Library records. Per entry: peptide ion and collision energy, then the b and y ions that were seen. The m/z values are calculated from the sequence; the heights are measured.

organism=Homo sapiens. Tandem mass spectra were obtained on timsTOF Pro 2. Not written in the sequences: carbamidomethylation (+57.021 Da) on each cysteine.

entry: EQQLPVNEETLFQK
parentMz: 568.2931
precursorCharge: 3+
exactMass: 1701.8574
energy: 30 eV
x: [499.251, 636.372, 386.167, 504.753, 422.240, 695.372, 596.304, 894.457, 659.356, 602.814, 809.415, 1107.568, 1008.500, 765.414, 535.324, 938.458, 275.171]
i: [100.00, 72.31, 71.83, 53.37, 36.91, 34.91, 32.91, 32.18, 30.93, 27.93, 24.68, 24.19, 19.70, 19.45, 17.46, 16.21, 2.74]
ann: ["b(4)", "y(5)", "b(3)", "y(8)²⁺", "y(3)", "b(6)", "b(5)", "y(7)", "y(11)²⁺", "y(10)²⁺", "b(7)", "y(9)", "y(8)", "y(6)", "y(4)", "b(8)", "y(2)"]

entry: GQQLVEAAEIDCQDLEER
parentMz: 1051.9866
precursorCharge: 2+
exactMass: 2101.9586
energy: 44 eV
x: [314.146, 433.204, 655.341, 427.230, 1577.675, 661.315, 726.378, 797.415, 526.298, 1306.558, 1039.542, 1064.431, 926.458, 1442.658]
i: [100.00, 83.06, 74.80, 65.72, 53.32, 52.05, 42.97, 39.26, 38.43, 35.13, 27.27, 24.79, 18.18, 10.74]
ann: ["b(3)", "y(3)", "b(6)", "b(4)", "y(13)", "y(5)", "b(7)", "b(8)", "b(5)", "y(10)", "b(10)", "y(8)", "b(9)", "b(13)"]

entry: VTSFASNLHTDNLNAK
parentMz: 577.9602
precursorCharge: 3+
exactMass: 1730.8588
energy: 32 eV
x: [649.328, 766.379, 1025.537, 332.193, 820.420, 722.863, 613.810, 757.865, 816.902, 912.453, 674.347, 559.320, 775.394]
i: [100.00, 67.97, 53.61, 51.81, 50.24, 44.87, 42.55, 42.04, 37.94, 37.18, 35.38, 24.10, 5.38]
ann: ["y(12)²⁺", "y(14)²⁺", "y(9)", "y(3)", "b(8)", "y(13)²⁺", "y(11)²⁺", "b(14)²⁺", "y(15)²⁺", "y(8)", "y(6)", "y(5)", "y(7)"]

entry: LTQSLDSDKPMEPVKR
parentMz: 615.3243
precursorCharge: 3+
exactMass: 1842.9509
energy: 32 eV
x: [815.417, 593.816, 751.388, 651.330, 865.941, 499.335, 707.872, 343.198, 856.471, 984.566, 430.230, 1186.625]
i: [100.00, 86.23, 77.78, 76.46, 67.09, 58.20, 56.45, 55.57, 51.12, 46.66, 32.45, 12.45]
ann: ["y(14)²⁺", "y(10)²⁺", "y(13)²⁺", "y(11)²⁺", "y(15)²⁺", "y(4)", "y(12)²⁺", "b(3)", "y(7)", "y(8)", "b(4)", "y(10)"]

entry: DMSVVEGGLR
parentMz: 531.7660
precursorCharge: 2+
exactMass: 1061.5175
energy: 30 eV
x: [816.457, 729.425, 630.357, 531.289, 247.075, 334.107, 402.246, 345.224]
i: [100.00, 76.22, 46.26, 38.55, 35.47, 30.62, 29.08, 19.60]
ann: ["y(8)", "y(7)", "y(6)", "y(5)", "b(2)", "b(3)", "y(4)", "y(3)"]

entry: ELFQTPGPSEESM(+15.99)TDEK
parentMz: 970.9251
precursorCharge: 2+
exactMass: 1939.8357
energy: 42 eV
x: [619.309, 639.265, 276.155, 518.261, 726.297, 1551.648, 1322.542, 1225.489, 870.436, 1698.716, 855.340]
i: [100.00, 59.23, 43.31, 42.24, 38.62, 38.26, 34.67, 23.46, 21.66, 21.66, 20.94]
ann: ["b(5)", "y(5)", "y(2)", "b(4)", "y(6)", "y(14)", "y(12)", "y(11)", "b(8)", "y(15)", "y(7)"]

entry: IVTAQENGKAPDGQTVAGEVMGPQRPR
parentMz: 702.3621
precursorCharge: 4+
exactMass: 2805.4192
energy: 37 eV
x: [897.949, 648.846, 599.311, 699.370, 933.468, 272.172, 1026.026, 933.963, 791.910, 805.413]
i: [100.00, 99.51, 90.72, 78.52, 77.05, 71.24, 71.24, 68.80, 67.33, 48.78]
ann: ["y(17)²⁺", "y(12)²⁺", "y(11)²⁺", "y(13)²⁺", "y(18)²⁺", "y(2)", "y(20)²⁺", "b(19)²⁺", "y(15)²⁺", "b(16)²⁺"]

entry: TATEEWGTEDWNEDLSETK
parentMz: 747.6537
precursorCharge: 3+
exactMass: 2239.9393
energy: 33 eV
x: [821.389, 1005.416, 692.346, 935.432, 532.225, 464.235, 855.368, 377.203, 468.219, 618.773, 718.304, 1236.538, 775.326, 403.182, 683.294, 577.319, 876.373, 1120.443, 1523.650, 1121.511, 1306.522]
i: [100.00, 73.68, 65.97, 63.92, 54.74, 50.88, 43.48, 37.33, 35.82, 35.03, 33.76, 33.76, 30.69, 28.12, 26.10, 23.78, 23.28, 22.25, 20.97, 18.66, 5.63]
ann: ["y(7)", "b(9)", "y(6)", "y(8)", "b(5)", "y(4)", "y(14)²⁺", "y(3)", "y(8)²⁺", "y(10)²⁺", "b(6)", "y(10)", "b(7)", "b(4)", "y(11)²⁺", "y(5)", "b(8)", "b(10)", "y(13)", "y(9)", "b(11)"]

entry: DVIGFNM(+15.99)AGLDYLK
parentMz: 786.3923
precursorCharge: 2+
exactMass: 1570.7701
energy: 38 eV
x: [385.208, 646.320, 926.465, 708.393, 532.277, 1040.508, 1244.598, 538.287, 651.371, 1187.577, 779.430]
i: [100.00, 96.39, 93.51, 78.42, 61.87, 52.54, 51.07, 50.34, 46.75, 36.69, 30.93]
ann: ["b(4)", "b(6)", "y(8)", "y(6)", "b(5)", "y(9)", "y(11)", "y(4)", "y(5)", "y(10)", "y(7)"]

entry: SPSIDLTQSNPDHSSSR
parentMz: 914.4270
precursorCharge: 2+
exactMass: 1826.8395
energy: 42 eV
x: [385.208, 573.274, 1443.646, 899.397, 986.429, 842.425, 1328.619, 500.235]
i: [100.00, 60.89, 54.93, 46.53, 45.56, 45.04, 39.60, 29.20]
ann: ["b(4)", "y(5)", "y(13)", "y(8)", "y(9)", "b(8)", "y(12)", "b(5)"]

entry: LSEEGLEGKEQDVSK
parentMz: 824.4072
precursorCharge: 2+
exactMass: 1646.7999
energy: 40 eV
x: [815.378, 459.209, 705.341, 516.230, 1132.584, 629.314, 758.357, 890.458, 330.166, 1414.670, 1019.500]
i: [100.00, 94.29, 91.16, 71.53, 70.26, 68.36, 64.55, 59.47, 53.81, 46.19, 36.08]
ann: ["b(8)", "b(4)", "y(6)", "b(5)", "y(10)", "b(6)", "b(7)", "y(8)", "b(3)", "b(13)", "y(9)"]

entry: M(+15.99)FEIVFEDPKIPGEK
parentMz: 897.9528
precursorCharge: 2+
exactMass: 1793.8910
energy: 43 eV
x: [768.461, 430.230, 537.238, 295.111, 543.314, 424.154, 783.375, 636.306, 1012.531, 1159.599]
i: [100.00, 63.04, 55.47, 48.68, 41.89, 38.11, 33.96, 16.22, 9.81, 4.90]
ann: ["y(7)", "y(4)", "b(4)", "b(2)", "y(5)", "b(3)", "b(6)", "b(5)", "y(9)", "y(10)"]

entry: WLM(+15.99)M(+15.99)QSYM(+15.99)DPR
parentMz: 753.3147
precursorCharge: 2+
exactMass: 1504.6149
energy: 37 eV
x: [272.172, 300.171, 534.234, 387.199, 447.206, 1119.431, 784.329, 697.297, 1059.423, 912.388, 722.300, 809.332, 1206.459, 594.241, 1234.458]
i: [100.00, 67.63, 60.94, 55.03, 52.10, 52.10, 51.27, 42.85, 38.23, 37.40, 35.30, 31.93, 28.15, 26.88, 24.79]
ann: ["y(2)", "b(2)", "y(4)", "y(3)", "b(3)", "b(8)", "y(6)", "y(5)", "y(8)", "y(7)", "b(5)", "b(6)", "y(9)", "b(4)", "b(9)"]

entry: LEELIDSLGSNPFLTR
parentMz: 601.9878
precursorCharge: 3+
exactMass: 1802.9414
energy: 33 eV
x: [485.261, 317.190, 633.372, 891.468, 747.415, 389.251, 800.404, 1206.611, 834.447, 1091.584, 1004.552]
i: [100.00, 93.85, 82.69, 68.14, 64.23, 55.87, 47.50, 43.59, 42.47, 40.77, 30.16]
ann: ["b(4)", "y(5)²⁺", "y(5)", "y(8)", "y(6)", "y(3)", "b(7)", "y(11)", "y(7)", "y(10)", "y(9)"]